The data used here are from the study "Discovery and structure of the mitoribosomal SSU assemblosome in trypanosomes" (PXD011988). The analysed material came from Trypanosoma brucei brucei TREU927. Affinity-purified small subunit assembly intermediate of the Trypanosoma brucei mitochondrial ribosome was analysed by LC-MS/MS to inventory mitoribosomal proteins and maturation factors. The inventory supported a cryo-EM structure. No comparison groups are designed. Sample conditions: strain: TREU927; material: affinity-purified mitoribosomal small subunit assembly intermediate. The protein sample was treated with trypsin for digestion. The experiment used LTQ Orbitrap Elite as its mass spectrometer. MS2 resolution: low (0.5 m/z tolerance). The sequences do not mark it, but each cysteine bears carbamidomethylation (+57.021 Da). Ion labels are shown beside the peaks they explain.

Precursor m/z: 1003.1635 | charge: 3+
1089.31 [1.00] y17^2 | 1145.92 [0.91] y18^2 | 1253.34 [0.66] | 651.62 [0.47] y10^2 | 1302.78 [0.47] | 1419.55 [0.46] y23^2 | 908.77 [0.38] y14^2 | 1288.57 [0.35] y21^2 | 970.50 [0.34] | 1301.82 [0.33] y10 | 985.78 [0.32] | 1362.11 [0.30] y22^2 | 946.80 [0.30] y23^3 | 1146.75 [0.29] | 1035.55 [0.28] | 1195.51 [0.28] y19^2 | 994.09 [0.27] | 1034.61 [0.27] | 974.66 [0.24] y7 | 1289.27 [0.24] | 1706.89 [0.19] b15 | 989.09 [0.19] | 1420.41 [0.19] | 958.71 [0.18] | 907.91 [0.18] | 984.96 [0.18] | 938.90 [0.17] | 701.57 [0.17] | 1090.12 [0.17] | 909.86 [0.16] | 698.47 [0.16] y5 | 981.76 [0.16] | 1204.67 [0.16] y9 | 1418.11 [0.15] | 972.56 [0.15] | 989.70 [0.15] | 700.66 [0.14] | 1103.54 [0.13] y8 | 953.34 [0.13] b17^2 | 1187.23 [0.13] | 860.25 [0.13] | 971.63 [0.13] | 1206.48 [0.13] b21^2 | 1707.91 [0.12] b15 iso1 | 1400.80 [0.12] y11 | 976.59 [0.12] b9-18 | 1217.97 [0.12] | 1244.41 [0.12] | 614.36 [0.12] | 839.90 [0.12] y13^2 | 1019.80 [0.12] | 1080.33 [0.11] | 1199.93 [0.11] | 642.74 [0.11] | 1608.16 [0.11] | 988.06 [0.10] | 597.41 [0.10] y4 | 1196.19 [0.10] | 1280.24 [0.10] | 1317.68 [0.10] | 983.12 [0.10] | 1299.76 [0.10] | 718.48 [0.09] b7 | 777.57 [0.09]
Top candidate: GIDFADVIYVVHYDVPTEFETWVHR [probable, 90%]
PTMs: none
Formula: C142H199N33O40
Calculated mass: 3006.4552 Da
Matched intensity: 47%
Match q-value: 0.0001
From protein: ATP-dependent RNA helicase (Tb10.6k15.3650, Q38AQ5)
Residues: 425-449
Taxon: Trypanosoma brucei
Measured neutral mass: 3006.469 Da
Order not shown by the fragments: G1-I2, A5-D6, Y9-V11, Y13-D14, F19-E20, W22-R25